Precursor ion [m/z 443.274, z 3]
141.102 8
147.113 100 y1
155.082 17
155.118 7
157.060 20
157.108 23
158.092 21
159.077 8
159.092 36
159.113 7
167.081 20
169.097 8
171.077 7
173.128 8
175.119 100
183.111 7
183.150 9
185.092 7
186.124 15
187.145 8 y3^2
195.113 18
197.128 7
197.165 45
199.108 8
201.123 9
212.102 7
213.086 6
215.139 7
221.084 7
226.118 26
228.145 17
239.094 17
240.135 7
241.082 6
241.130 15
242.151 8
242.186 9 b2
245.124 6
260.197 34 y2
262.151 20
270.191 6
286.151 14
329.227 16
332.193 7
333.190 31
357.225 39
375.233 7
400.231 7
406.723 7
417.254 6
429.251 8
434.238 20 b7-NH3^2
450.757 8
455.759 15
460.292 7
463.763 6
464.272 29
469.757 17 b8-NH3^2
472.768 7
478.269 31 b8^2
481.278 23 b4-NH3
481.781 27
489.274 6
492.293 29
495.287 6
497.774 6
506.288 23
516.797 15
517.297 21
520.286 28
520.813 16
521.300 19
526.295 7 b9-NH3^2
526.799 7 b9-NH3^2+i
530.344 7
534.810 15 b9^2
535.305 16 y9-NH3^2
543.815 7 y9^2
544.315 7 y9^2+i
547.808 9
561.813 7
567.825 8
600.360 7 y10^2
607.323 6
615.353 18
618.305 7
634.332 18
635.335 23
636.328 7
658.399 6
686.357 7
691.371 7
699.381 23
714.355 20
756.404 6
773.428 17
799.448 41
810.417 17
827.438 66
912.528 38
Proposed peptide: KIQQTREALIK
Reliability: strong, 95%
Mods: none | Chemical formula: C58H106N18O17 | Monoisotopic mass: 1326.7983 Da | Bond coverage: 5 of 10 | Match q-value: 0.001 | From protein: Inter-alpha-trypsin inhibitor heavy chain 4 (ITIH4, A0A3Q2H3F6) | Position in protein: 365-375

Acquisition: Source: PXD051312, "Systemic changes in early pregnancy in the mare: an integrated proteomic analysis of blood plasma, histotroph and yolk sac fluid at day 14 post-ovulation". This one is from Equus caballus. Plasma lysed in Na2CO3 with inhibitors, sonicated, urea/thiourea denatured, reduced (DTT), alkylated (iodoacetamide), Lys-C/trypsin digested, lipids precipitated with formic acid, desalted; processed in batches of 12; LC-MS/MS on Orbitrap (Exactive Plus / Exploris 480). Cleavage enzyme: trypsin. Ions fragmented via HCD.